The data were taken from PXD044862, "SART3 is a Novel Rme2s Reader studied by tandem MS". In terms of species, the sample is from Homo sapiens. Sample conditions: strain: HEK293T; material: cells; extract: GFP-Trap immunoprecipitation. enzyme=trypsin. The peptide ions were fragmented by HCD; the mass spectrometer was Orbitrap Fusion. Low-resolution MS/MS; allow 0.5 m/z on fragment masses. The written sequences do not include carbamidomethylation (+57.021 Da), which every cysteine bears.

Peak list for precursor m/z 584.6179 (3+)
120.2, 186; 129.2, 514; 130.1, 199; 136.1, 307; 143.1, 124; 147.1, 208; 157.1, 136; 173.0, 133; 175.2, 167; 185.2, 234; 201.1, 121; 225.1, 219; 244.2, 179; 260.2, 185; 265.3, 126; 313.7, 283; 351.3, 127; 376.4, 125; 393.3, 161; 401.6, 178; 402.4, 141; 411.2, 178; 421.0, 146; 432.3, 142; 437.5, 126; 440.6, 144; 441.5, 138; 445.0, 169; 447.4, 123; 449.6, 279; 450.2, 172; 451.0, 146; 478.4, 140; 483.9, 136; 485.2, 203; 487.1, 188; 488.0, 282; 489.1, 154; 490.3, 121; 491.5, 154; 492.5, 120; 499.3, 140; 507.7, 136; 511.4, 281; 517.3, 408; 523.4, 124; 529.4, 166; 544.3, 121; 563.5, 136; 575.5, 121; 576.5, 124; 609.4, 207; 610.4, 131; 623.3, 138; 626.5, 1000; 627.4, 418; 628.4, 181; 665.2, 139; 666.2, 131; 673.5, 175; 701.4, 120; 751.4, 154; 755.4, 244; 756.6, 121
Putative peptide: SHSVPENM[Oxidation]VEPPLSGR 0.99
Modified residues: oxidation on M8
Calculated monoisotopic mass: 1750.8308 Da
Precursor error: +0.6 ppm
Intensity explained: 25%
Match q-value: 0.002
Order taken from the database: S1-H2, S3-V4, P5-N7, M8-V9, L13-G15
Peak labels:
y1 175.2
y4 432.3
y5 529.4
y6 626.5
y7 755.4
b2 225.1
b4 411.2
b7 751.4
b7++ 376.4
b9++ 499.3
y6 13C 627.4
y7 13C 756.6